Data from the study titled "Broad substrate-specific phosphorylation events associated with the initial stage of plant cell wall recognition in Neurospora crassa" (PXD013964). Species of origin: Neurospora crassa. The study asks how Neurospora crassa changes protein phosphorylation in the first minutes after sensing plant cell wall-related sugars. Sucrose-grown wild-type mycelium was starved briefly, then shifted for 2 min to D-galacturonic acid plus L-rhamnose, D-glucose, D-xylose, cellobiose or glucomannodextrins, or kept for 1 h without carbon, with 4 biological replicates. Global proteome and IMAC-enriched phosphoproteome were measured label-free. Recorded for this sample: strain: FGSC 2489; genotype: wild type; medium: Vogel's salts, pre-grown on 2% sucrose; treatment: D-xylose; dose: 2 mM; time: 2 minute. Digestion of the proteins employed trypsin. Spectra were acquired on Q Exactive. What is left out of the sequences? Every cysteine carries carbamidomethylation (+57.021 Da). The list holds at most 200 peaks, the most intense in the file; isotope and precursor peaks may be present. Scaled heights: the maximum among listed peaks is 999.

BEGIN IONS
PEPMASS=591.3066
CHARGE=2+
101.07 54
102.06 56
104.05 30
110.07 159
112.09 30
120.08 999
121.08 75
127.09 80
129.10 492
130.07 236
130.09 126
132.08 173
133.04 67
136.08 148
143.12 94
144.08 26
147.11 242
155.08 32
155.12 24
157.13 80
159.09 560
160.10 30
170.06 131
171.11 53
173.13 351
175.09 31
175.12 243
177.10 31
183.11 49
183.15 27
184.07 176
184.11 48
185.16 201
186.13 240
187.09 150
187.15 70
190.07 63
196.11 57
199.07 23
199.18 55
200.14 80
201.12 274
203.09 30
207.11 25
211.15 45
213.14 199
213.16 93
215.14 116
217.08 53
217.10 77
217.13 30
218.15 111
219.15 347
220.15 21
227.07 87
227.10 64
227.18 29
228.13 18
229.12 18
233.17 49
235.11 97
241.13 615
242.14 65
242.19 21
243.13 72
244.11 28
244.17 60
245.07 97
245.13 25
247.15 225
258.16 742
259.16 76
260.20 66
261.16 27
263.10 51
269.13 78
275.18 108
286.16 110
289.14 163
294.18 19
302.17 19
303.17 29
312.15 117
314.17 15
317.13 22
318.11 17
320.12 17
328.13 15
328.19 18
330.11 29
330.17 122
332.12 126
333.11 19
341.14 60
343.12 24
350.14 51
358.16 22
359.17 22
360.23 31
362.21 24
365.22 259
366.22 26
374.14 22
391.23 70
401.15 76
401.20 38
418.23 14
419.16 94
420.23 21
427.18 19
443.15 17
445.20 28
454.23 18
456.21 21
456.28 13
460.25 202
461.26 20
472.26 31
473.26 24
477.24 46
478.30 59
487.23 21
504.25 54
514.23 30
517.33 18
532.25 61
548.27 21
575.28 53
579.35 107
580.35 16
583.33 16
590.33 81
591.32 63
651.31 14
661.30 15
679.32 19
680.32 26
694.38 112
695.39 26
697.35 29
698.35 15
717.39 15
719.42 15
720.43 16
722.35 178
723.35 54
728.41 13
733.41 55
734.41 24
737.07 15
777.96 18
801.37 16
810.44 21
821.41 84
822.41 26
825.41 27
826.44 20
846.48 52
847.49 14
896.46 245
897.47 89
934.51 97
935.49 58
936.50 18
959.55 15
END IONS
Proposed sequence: WVAMDTLFAK [99%]
Molecular formula: C56H84N12O14S; Precursor error: +3.0 ppm; Backbone bonds with an ion: 8 of 9; Protein match: DNA polymerase (NCU07870, Q7SBT9); Location: 1464-1473
What each peak is:
* 147.11 = y1
* 218.15 = y2
* 365.22 = y3
* 478.30 = y4
* 579.35 = y5
* 694.38 = y6
* 825.41 = y7
* 896.46 = y8
* 286.16 = b2
* 129.10 = y1-18
* 130.09 = y1-17
* 200.14 = y2-18
* 201.12 = y2-17
* 258.16 = a2
* 312.15 = internal DTL-18
* 318.11 = internal AMD
* 330.17 = internal DTL
* 362.21 = internal TLF
* 419.16 = internal AMDT
* 477.24 = internal DTLF
* 104.05 = imm(M)
* 120.08 = imm(F)
* 159.09 = imm(W)
* 121.08 = imm(F) iso1
* 160.10 = imm(W) iso1
* 259.16 = a2 iso1
* 366.22 = y3 iso1
* 695.39 = y6 iso1
* 897.47 = y8 iso1